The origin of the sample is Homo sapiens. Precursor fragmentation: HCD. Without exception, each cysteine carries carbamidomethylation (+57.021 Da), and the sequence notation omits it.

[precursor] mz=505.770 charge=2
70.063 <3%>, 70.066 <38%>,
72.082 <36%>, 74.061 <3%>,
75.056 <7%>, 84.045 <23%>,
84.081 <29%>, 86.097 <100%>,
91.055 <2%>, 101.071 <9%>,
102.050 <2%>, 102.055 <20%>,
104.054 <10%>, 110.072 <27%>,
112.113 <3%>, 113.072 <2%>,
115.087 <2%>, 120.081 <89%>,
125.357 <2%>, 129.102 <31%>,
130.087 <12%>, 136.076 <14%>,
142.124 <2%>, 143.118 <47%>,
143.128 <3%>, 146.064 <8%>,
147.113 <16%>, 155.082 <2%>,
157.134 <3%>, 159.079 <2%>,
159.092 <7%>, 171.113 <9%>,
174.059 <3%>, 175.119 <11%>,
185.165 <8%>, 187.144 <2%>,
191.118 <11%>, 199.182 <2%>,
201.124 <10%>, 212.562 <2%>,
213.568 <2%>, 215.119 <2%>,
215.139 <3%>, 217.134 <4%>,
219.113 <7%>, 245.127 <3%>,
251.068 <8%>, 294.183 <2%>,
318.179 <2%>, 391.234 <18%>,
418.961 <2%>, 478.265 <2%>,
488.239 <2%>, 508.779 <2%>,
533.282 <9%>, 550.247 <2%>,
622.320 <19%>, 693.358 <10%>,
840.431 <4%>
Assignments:
Imm-L/I	86.097
Imm-F	120.081
a2	143.118
Imm-P	70.066
y1-H2O	129.102
Imm-K-NH3	84.081
y6	622.320
y3	391.234
y1	147.113
y1-NH3	130.087
int FA-CO	191.118
y7	693.358
b2	171.113
b6	533.282
int FA	219.113
int PF-CO	217.134
y8	840.431
int PF	245.127
y4	478.265
b3	318.179
y2	294.183
Interpretation: GIFASGSPFK
Probability correct: 0.85
Runners-up: anything else (prob. 0.15)
Calculated monoisotopic mass: 1009.5233 Da
Share of listed intensity explained: 65%
Bond coverage: 7 of 9
Neutral mass: 1009.525 Da
Stretches of unproven order: G1-I2, S5-G6